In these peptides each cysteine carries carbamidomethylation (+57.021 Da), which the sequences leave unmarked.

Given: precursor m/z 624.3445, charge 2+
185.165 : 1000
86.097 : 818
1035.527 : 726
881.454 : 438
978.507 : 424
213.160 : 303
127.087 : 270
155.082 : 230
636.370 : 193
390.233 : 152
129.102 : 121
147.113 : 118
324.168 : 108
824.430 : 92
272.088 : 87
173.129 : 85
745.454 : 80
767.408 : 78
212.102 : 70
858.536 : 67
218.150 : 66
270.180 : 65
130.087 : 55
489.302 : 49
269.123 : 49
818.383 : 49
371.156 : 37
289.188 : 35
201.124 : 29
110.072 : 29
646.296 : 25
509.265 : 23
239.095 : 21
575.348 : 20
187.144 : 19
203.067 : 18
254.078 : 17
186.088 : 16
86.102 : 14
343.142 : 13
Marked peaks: y1 +K at 147.11; y2 +A at 218.15; y3 +A at 289.19; y4 +T at 390.23; y5 +V at 489.30; y6 +F at 636.37; y7 +M at 767.41; y8 +G at 824.43; y9 +G at 881.45; y10 +P at 978.51; y11 +G at 1035.53; b2 +IV at 213.16; b3 +G at 270.18; y1-H2O at 129.10; y1-NH3 at 130.09; y2-NH3 at 201.12; y11-H2O^2 at 509.27; a2 at 185.17; GP-CO internal at 127.09; GP internal at 155.08; GPG internal at 212.10; GPGG internal at 269.12; PGGM internal at 343.14; Imm-L/I at 86.10
Proposed peptide: IVGPGGMFVTAAK (confidence 99%)
Modifications: none; Calculated mass: 1246.6744 Da; Intensity explained: 89%; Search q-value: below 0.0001; Protein match: Histidinol dehydrogenase (hisD, A0A060HU31); Taxon: Nitrososphaera viennensis; Precursor neutral mass: 1246.674 Da; Residues whose order the peaks leave open: I1-V2

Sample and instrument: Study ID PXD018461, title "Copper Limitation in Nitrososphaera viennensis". Origin (species): Nitrososphaera viennensis EN76. Conditions of this sample: strain: EN76; material: cells; treatment: copper limitation (TETA chelator); time: 13 days; extract: TRIzol protein extract. Protein digestion was performed with trypsin. Which instrument? Q Exactive Plus. The peak lists were processed by MaxQuant, which moves fragments of known charge to their 1+ m/z.